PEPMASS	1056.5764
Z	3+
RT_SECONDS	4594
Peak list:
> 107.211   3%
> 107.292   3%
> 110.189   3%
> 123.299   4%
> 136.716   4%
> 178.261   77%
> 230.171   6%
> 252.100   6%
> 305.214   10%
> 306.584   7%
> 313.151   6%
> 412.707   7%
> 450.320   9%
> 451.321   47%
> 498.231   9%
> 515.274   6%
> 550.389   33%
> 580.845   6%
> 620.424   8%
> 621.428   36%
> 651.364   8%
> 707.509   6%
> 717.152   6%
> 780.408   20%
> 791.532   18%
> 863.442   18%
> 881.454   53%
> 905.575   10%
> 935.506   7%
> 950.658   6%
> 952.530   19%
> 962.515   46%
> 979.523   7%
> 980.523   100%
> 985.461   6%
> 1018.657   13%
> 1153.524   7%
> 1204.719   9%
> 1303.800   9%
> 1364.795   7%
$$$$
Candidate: [TMTpro]-GTSTETVPNTNASGGSVVADLNGLAVK[TMTpro] - 90%
Mods: a TMTpro tag on the N-terminus and a TMTpro tag on K27; Elemental formula: C122[13C]14H229N33[15N]4O48; Monoisotopic mass: 3166.6967 Da; Explained intensity: 70%; Backbone bonds with an ion: 12 of 26; Organism: Mus musculus; Precursor neutral mass: 3166.707 Da; Stretches of unproven order: G1-T4, P8-V17, A19-D20, G23-L24
Marked peaks: intact tag (305.21), int. PNT (313.15), y1 (451.32), int. PNTNA (498.23), y2 (550.39), y3 (621.43), b4 (651.36), b5 (780.41), y5 (791.53), b6-H2O (863.44), b6 (881.45), y6 (905.58), a7 (952.53), b7-H2O (962.52), b7 (980.52), y7 (1018.66), y9 (1204.72), y10 (1303.80)

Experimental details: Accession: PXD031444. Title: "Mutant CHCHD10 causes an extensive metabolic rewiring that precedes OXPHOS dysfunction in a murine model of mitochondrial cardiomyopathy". Taxonomy: Mus musculus. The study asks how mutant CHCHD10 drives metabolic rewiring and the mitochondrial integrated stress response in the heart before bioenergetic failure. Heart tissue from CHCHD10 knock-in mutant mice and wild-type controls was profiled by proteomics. Recorded for this sample: material: heart. enzyme=trypsin. Mass spectrometer: Orbitrap Fusion Lumos. Fragmentation method: HCD.